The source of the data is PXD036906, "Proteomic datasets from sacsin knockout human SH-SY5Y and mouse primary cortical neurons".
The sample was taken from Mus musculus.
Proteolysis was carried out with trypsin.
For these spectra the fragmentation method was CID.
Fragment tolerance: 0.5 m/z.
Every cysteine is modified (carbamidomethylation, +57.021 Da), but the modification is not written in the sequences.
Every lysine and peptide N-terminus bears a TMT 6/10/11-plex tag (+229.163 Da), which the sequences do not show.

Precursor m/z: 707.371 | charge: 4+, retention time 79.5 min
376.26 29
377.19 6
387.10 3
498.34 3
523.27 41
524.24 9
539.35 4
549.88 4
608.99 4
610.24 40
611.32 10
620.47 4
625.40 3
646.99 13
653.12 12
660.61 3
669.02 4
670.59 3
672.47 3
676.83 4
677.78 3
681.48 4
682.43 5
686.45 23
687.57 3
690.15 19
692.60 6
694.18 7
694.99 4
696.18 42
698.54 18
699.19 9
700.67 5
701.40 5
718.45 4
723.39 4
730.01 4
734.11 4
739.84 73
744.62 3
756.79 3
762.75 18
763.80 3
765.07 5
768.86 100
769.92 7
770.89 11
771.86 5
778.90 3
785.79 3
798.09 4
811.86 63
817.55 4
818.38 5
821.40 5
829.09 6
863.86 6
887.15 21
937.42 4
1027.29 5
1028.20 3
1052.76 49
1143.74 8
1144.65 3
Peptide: TAEEEPVITHGFTMTTEISFK
Confidence in the match: 99%
Mods: only the fixed ones | Chemical formula: C121[13C]8H202N26[15N]2O40S | Monoisotopic mass: 2825.4563 Da | Share of listed intensity explained: 29% | Backbone bonds with an ion: 8 of 20 | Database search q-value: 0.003
Peak annotations: b17++ = 1052.76; y2 = 523.27; y3 = 610.24; y1 = 376.26; b14++ = 887.15; b12++ = 770.89; y3 isotope = 611.32; y2 isotope = 524.24; y1 isotope = 377.19; b13++ = 821.40; y4 = 723.39; b15++ = 937.42